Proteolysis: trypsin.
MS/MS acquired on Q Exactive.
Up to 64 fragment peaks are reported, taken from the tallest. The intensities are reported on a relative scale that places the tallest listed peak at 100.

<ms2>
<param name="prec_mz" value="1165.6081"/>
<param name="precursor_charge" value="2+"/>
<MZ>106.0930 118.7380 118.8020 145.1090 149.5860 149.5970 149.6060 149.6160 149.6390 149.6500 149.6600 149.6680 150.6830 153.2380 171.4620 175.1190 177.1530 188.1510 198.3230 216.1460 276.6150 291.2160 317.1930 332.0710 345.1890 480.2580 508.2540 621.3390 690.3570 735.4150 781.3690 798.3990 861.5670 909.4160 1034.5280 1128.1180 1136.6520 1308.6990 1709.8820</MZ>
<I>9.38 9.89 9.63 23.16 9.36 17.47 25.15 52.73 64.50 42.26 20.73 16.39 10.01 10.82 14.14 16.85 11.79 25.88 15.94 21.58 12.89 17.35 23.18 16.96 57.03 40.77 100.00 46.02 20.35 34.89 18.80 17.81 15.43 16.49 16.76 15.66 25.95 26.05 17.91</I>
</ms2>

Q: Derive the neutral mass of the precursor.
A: 2329.202 Da [(m/z − 1.00728) × 2].

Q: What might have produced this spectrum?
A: (itraq4)-AEYLC(cam)QIGDK(itraq4)EGALTAFR
Match probability: 99%

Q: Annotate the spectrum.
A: 175.1190 y1, 735.4150 y7, 1136.6520 y9, 1308.6990 y11, 1709.8820 y14, 216.1460 b1, 345.1890 b2, 508.2540 b3, 621.3390 b4, 781.3690 b5, 909.4160 b6, 798.3990 b11 2+, 188.1510 a1, 317.1930 a2, 480.2580 a3, 145.1090 cleaved tag

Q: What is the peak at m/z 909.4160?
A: Ion: b6. m/z: 909.4160. Corresponds to the first 6 residues (AEYLCQ), charge 1+.

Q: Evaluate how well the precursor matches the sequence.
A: Calculated m/z 1165.6063 implies an error of +1.6 ppm.

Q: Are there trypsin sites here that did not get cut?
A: The number of missed sites is 1: after K10.